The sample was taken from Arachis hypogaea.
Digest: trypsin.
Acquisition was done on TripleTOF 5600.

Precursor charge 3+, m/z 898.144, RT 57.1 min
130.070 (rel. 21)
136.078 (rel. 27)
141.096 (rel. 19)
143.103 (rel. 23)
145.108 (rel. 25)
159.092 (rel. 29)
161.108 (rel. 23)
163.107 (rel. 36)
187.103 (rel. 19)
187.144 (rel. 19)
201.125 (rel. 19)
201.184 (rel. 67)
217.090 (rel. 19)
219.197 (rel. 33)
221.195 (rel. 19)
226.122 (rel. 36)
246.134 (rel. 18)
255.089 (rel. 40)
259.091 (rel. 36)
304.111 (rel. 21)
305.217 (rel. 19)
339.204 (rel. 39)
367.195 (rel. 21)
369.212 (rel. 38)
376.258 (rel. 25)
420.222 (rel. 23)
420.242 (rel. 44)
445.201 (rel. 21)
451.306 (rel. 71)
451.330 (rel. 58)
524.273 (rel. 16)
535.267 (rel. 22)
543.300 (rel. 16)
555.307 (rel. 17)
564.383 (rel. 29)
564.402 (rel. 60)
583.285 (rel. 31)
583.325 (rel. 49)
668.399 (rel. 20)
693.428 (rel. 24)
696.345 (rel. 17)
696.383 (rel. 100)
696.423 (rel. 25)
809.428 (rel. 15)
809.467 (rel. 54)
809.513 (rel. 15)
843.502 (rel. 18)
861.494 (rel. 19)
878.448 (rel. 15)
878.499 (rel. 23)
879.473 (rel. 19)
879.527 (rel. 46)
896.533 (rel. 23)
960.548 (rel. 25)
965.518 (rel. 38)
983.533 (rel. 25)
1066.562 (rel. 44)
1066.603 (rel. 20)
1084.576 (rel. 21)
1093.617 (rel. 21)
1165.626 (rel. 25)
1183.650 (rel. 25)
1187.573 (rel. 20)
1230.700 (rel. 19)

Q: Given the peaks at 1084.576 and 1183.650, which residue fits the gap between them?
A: For a gap of 99.074, the match is valine (V), with residue mass 99.068.

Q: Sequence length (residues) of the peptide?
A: It has 18 residues.

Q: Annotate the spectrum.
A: 136.078 (immonium Y), 159.092 (immonium W), 304.111 (internal SDT), 420.242 (b1), 555.307 (a2), 564.402 (y2), 668.399 (a3), 696.383 (b3), 809.467 (b4), 878.499 (b5-H2O), 879.527 (y4), 965.518 (b6-H2O), 983.533 (b6), 1066.562 (b7-H2O), 1084.576 (b7), 1093.617 (y6), 1165.626 (b8-H2O), 1183.650 (b8)

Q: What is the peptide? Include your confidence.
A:
1) [iTRAQ8plex]-DYLLSSTVSDTLDVWELK[iTRAQ8plex]	secure, 99%

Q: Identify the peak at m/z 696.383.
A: What appears at m/z 696.383 is b3, namely the first 3 residues (DYL), charge 1+.

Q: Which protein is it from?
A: UDP-glucose:glycoprotein glucosyltransferase (Ahy_A10g050686, A0A445BA60), residues 345 to 362; it is shared, with other genes numbering 1.